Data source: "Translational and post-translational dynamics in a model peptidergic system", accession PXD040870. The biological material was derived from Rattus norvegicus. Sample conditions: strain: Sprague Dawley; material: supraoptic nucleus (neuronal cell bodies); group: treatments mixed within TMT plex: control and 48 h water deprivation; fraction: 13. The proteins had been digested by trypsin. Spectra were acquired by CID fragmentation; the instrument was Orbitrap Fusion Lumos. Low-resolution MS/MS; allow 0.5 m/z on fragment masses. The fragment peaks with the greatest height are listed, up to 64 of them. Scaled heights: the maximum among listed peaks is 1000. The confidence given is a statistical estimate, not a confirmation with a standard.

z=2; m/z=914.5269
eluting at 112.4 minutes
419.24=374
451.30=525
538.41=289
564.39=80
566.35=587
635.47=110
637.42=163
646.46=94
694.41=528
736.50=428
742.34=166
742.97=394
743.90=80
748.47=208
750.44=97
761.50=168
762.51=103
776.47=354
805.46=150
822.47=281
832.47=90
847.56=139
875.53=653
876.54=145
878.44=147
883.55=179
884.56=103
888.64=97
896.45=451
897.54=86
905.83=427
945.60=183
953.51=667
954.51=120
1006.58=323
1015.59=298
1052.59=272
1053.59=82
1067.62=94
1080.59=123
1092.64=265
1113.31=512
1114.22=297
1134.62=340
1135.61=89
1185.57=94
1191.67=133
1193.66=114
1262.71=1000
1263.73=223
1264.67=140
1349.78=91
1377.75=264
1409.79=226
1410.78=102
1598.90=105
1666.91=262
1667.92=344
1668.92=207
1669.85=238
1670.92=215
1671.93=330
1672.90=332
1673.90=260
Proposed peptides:
1. [TMTpro]-NFPLVMQGWK[TMTpro]	99%
Mods: a TMTpro tag on the N-terminus and a TMTpro tag on K10 | Error: +1.6 ppm | Matched intensity: 56% | Bonds covered: 8 of 9 | From protein: Aldehyde dehydrogenase X, mitochondrial (Aldh1b1, Q66HF8) | Peptide ends: one end was not made by the enzyme | Residues whose order the peaks leave open: P3-L4
Identified fragments: 1262.71 -> y8, 953.51 -> y5, 875.53 -> b5, 566.35 -> b2, 694.41 -> y3, 451.30 -> y1, 905.83 -> precursor-18^2+, 419.24 -> b1, 776.47 -> b4, 1134.62 -> b7, 1006.58 -> b6, 538.41 -> a2, 822.47 -> y4, 1052.59 -> y6, 1377.75 -> b9, 1409.79 -> y9, 1263.73 -> y8 M+1, 748.47 -> a4, 637.42 -> y2, 805.46 -> y4-17, 876.54 -> b5 M+1, 847.56 -> a5, 1191.67 -> b8, 954.51 -> y5 M+1, 635.47 -> a3, 1410.78 -> y9 M+1, 646.46 -> b3-17, 1349.78 -> a9, 1135.61 -> b7 M+1, 1053.59 -> y6 M+1